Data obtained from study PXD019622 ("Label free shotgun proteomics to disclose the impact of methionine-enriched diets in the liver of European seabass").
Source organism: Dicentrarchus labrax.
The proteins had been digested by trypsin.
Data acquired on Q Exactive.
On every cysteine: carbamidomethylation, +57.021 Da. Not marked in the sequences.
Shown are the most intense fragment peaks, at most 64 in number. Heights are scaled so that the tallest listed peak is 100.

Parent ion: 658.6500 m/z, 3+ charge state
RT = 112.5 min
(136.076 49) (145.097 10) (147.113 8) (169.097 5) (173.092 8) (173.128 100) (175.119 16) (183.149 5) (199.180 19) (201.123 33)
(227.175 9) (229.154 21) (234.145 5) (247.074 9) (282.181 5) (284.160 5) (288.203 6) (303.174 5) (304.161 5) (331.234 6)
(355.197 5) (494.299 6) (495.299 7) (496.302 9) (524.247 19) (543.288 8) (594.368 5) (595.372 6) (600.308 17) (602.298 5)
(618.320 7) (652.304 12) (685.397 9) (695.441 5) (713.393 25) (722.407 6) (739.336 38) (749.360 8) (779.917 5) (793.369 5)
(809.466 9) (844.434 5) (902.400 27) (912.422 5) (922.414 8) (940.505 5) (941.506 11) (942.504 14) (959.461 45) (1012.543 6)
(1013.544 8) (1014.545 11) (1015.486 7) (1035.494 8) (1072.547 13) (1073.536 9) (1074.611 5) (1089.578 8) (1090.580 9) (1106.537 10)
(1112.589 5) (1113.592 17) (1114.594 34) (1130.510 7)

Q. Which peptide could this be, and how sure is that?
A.
1. RSGLEGLMDLYSQGYER 0.99

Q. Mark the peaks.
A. 136.076 -> imm Y, 959.461 -> b9, 739.336 -> y6, 902.400 -> y7, 713.393 -> b7, 524.247 -> y4, 600.308 -> b6, 175.119 -> y1, 1072.547 -> b10, 652.304 -> y5, 685.397 -> a7, 543.288 -> b5, 1130.510 -> y9, 1015.486 -> y8, 844.434 -> b8, 304.161 -> y2